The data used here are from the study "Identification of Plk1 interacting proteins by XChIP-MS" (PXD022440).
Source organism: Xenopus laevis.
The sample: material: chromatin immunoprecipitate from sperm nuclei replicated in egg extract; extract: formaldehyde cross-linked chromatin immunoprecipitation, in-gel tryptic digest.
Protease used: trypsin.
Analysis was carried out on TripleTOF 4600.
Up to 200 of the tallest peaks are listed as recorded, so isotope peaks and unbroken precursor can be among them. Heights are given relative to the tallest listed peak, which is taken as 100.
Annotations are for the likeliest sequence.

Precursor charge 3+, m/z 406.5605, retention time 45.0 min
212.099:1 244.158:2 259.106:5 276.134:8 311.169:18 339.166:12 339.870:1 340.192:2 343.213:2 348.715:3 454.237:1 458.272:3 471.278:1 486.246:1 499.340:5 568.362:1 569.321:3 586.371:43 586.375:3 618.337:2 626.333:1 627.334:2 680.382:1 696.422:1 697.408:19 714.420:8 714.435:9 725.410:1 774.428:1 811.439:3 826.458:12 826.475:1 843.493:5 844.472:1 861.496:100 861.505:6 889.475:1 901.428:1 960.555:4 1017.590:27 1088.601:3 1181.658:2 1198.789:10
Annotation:
ion	m/z
internal-FQ	276.134
b4-H2O	339.166
y9³⁺	339.870
y6-H2O²⁺	348.715
y4	499.340
y5-H2O	568.362
y5	586.371
y6-H2O	696.422
y6-NH3	697.408
y6	714.420
y7-H2O	843.493
y7-NH3	844.472
y7	861.496
y8	960.555
y9	1017.590
y10	1088.601
Candidate: EAGVFQSVRPK (0.99)
Mass error: +2.7 ppm; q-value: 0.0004; Protein: Cytochrome c oxidase subunit 6C (cox6c.S, Q6NTP3); Species: Xenopus laevis